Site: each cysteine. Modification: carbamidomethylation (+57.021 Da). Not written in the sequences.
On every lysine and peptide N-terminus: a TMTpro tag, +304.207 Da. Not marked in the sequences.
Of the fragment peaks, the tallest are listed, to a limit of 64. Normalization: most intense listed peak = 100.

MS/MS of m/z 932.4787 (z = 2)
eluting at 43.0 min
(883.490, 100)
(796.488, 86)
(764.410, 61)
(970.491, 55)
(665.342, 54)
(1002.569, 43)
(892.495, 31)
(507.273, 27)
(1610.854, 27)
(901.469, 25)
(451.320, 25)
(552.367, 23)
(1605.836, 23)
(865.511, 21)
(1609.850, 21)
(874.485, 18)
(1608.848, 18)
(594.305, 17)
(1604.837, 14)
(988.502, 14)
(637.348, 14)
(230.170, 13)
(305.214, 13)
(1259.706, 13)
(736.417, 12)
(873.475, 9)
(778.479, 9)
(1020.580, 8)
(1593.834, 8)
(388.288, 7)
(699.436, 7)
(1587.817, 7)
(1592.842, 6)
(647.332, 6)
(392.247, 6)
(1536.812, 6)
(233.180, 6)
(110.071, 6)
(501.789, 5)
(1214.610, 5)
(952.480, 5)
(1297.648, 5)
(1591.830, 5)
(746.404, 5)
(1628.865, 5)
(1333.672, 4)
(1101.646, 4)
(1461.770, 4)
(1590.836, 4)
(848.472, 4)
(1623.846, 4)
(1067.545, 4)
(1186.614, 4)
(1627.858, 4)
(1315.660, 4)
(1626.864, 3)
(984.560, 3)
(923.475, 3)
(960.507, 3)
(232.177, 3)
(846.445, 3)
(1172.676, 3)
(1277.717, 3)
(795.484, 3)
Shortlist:
  SDSAVHS(ph)PFTK, 99%
Modifications: phosphorylation on S7 | Elemental formula: C67[13C]14H129N16[15N]4O27P | Precursor error: +0.2 ppm | Explained intensity: 69% | Protein's organism: Homo sapiens | Measured neutral mass: 1862.943 Da | Peptide ends: one end was not made by the enzyme
Peak identities:
ion	m/z
immonium H	110.071
intact tag	305.214
b(1)	392.247
y(1)	451.320
y(6)-H3PO4 2+	501.789
b(2)	507.273
y(2)	552.367
b(3)	594.305
a(4)	637.348
b(4)-H2O	647.332
b(4)	665.342
y(3)	699.436
a(5)	736.417
b(5)-H2O	746.404
b(5)	764.410
y(4)-H2O	778.479
y(4)	796.488
y(5)-H3PO4	865.511
a(6)	873.475
prec-H3PO4 2+	883.490
b(6)	901.469
prec-H2O 2+	923.475
b(7)-H3PO4	970.491
y(6)-H3PO4	1002.569
b(8)-H3PO4	1067.545
y(7)-H3PO4	1101.646
y(8)-H3PO4	1172.676
b(9)-H3PO4	1214.610
y(9)-H3PO4	1259.706
b(10)-H3PO4	1315.660

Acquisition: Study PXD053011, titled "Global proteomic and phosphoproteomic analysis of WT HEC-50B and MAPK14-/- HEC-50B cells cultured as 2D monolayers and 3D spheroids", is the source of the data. The biological material was derived from Homo sapiens. Sample conditions: strain: HEC-50B; material: cells; time: 12 days culture; extract: phosphopeptides (Fe-NTA enrichment); mixed conditions: wild type and MAPK14 knockout, 2D monolayer and 3D spheroid; fraction: 1. Proteolysis was carried out with trypsin. Tandem mass spectra were obtained on Orbitrap Exploris 480 by means of HCD fragmentation.